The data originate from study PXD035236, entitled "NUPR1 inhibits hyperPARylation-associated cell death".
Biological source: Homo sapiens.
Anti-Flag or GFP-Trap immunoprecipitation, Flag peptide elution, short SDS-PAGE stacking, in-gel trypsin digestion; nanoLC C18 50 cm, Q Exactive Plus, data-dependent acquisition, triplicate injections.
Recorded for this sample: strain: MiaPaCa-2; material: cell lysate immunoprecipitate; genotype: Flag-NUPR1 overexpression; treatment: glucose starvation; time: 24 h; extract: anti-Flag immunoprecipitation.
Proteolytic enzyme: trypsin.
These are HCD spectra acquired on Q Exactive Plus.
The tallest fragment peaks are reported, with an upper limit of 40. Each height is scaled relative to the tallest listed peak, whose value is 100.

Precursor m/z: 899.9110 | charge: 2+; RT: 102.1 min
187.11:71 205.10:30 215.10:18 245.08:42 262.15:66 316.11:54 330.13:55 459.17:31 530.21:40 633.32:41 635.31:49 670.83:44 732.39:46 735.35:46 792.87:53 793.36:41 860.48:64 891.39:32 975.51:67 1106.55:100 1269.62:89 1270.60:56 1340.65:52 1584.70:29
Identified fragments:
y2: 262.15
y5: 633.32
y6: 732.39
y7: 860.48
y8: 975.51
y9: 1106.55
y10: 1269.62
y10²⁺: 635.31
y11: 1340.65
y11²⁺: 670.83
y12²⁺: 735.35
y13²⁺: 792.87
b2: 215.10
b3: 330.13
b4: 459.17
b5: 530.21
a2: 187.11
parent-NH3²⁺: 891.39
internal-DE: 245.08
internal-DEA: 316.11
Assignment: DVDEAYMN(+0.98)KVELESR [very high, 99%]
Mods: deamidation on N8 | Calculated mass: 1797.8091 Da | Cleavages seen: 10 of 14 | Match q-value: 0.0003 | Organism: Homo sapiens